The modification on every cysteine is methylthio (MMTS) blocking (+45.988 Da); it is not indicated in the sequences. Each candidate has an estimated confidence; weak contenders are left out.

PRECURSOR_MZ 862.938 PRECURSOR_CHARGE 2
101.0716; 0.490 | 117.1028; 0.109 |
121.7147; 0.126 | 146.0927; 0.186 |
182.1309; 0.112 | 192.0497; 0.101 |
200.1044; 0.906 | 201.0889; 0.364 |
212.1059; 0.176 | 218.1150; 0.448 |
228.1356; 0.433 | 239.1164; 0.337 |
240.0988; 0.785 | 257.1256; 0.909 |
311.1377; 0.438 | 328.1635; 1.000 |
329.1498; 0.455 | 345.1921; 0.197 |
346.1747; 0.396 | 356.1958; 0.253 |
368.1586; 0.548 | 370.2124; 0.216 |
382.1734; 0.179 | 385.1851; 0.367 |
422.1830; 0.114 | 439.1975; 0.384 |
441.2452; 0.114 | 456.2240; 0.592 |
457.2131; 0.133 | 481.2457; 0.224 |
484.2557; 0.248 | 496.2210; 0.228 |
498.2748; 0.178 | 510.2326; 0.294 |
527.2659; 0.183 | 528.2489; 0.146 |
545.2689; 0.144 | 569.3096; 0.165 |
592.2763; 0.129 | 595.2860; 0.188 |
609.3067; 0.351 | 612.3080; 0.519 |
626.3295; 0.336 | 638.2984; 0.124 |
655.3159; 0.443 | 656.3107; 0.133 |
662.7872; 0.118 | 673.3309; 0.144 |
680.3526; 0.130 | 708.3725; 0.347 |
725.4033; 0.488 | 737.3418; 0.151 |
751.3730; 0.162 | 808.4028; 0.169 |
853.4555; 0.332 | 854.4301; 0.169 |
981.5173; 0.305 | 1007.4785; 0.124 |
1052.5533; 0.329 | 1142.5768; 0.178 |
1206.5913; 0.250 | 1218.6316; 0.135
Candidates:
#1 VQQQQLQQAQAQQQA | 0.99
Chemical formula: C70H117N25O26
Monoisotopic mass: 1723.8602 Da
Intensity explained: 52%
Backbone bonds with an ion: 11 of 14
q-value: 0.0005
From protein: Casein kinase I homolog 2 (YCK2, P23292)
Observed mass: 1723.861 Da
Cleavage: one end was not made by the enzyme
Order not shown by the fragments: V1-Q2, A11-Q12, Q14-A15
Assigned peaks:
y3-H2O 328.16
y2-H2O 200.10
y4-H2O 456.22
b5 612.31
imm Q 101.07
b6 725.40
y3-NH3 329.15
y2 218.12
b2 228.14
y3 346.17
int. QQQ 385.19
y2-NH3 201.09
b6-NH3 708.37
b7 853.46
b9 1052.55
b8 981.52
b3 356.20
b4 484.26
int. QQL 370.21
b5-NH3 595.29
parent-NH3^2 854.43
y5-NH3 528.25
y6 673.33
y5 545.27
y4-NH3 457.21
y6-NH3 656.31
int. LQQA 441.25

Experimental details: The sample was prepared from Saccharomyces cerevisiae. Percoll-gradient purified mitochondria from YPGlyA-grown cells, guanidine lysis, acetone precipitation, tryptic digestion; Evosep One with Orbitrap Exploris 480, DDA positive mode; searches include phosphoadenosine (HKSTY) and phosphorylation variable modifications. Cleaved with trypsin.